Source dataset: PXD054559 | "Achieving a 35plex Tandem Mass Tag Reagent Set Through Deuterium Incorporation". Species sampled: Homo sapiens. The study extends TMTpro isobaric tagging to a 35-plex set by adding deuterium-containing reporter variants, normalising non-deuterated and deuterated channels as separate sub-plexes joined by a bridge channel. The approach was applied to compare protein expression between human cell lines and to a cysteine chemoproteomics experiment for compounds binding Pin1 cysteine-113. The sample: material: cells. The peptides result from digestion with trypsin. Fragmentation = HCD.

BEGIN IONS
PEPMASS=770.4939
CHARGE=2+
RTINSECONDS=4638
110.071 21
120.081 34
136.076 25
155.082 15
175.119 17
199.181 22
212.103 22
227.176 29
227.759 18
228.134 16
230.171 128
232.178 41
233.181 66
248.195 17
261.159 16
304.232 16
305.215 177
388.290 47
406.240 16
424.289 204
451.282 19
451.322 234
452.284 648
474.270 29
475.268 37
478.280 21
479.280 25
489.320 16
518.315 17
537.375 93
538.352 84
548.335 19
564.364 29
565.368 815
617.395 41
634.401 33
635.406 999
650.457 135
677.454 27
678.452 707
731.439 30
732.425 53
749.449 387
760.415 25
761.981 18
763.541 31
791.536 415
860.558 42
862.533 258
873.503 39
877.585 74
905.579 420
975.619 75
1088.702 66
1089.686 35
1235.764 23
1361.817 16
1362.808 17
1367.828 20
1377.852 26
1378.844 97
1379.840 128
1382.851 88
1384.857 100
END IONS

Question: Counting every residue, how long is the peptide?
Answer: 8 residues.

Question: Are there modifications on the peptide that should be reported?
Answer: Yes, list a TMTpro tag on the N-terminus and a TMTpro tag on K8.

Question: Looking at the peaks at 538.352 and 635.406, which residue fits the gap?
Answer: A difference of 97.054 is observed; it matches proline (P), residue mass 97.053.

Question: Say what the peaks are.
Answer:
  120.081 imm F
  199.181 int(LI-CO)
  212.103 int(NP)
  227.176 int(LI)
  228.134 int(LN)
  305.215 whole tag
  424.289 a1
  451.322 y1
  452.284 b1
  537.375 a2
  538.352 y2
  565.368 b2
  617.395 y3-H2O
  635.406 y3
  650.457 a3
  678.452 b3
  731.439 y4-H2O
  732.425 y4-NH3
  749.449 y4
  761.981 prec-NH3^2
  763.541 a4
  791.536 b4
  862.533 y5
  877.585 a5
  905.579 b5
  975.619 y6
  1088.702 y7

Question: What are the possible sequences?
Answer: (+304.21)-FLILNPSK(+304.21)
Probability correct: 0.99

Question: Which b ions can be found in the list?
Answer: b1, b2, b3, b4 and b5.

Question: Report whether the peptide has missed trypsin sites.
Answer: Missed cleavages: none.

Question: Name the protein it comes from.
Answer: Serine/threonine-protein kinase MARK2 (MARK2, Q7KZI7), residues 284 to 291.

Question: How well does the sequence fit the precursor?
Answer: Theoretical m/z = 770.4913, thus error = +3.3 ppm.